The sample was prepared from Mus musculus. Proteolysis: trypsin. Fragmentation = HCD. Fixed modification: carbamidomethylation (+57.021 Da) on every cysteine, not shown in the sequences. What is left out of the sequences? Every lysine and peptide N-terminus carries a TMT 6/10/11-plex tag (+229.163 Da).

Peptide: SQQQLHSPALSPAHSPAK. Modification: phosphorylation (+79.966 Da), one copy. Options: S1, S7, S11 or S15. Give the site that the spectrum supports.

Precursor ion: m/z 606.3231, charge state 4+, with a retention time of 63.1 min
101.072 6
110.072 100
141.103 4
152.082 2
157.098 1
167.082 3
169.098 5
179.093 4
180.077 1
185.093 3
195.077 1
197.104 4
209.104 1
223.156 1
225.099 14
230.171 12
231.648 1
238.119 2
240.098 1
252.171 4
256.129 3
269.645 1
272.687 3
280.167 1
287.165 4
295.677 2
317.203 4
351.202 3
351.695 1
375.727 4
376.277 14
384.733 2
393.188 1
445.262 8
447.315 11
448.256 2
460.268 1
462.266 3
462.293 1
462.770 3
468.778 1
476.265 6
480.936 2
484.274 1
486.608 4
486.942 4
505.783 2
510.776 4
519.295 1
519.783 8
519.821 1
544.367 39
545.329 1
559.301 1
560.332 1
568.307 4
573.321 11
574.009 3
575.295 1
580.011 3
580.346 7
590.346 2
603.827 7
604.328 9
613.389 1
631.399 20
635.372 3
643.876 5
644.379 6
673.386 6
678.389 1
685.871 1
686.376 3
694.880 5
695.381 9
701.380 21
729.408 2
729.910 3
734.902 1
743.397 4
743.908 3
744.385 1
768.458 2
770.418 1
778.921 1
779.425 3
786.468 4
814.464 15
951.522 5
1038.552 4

The position is S11, as in SQQQLHSPALS[Phospho]PAHSPAK. Ion(s) b7++ at 519.783, b9++ at 603.827 and b7 at 1038.552: match for S11, no match for S7. When tested against y5++ at 384.733, y4 at 631.399 and y5 at 768.458, the placement at S11 holds and the placement at S15 does not. Looking at b3 at 573.321, b4 at 701.380 and b5 at 814.464, the match is with S11, not with S1.

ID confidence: 99%
Labelled peaks:
- 376.277: y1
- 447.315: y2
- 544.367: y3
- 272.687: y3++
- 631.399: y4
- 768.458: y5
- 384.733: y5++
- 468.778: y7++
- 317.203: b1
- 445.262: b2
- 573.321: b3
- 701.380: b4
- 814.464: b5
- 951.522: b6
- 476.265: b6++
- 1038.552: b7
- 519.783: b7++
- 568.307: b8++
- 603.827: b9++
- 613.389: y4-H2O
- 375.727: y5-H2O++
- 460.268: y7-NH3++
- 643.876: y11-H3PO4++
- 510.776: b7-H2O++
- 559.301: b8-H2O++
- 694.880: b11-H3PO4++
- 778.921: b13-H3PO4++
- 545.329: a3
- 673.386: a4
- 786.468: a5
- 141.103: internal PA-CO
- 157.098: internal SP-CO
- 167.082: internal SP-H2O
- 169.098: internal PA
- 185.093: internal SP
- 197.104: internal HS-CO
- 209.104: internal AH
- 225.099: internal HS
- 238.119: internal SPA-H2O
- 256.129: internal SPA
- 393.188: internal HSPA
- 101.072: Imm-Q
- 110.072: Imm-H
- 230.171: cleaved tag
- 604.328: b9++ iso1
- 644.379: y11-H3PO4++ iso1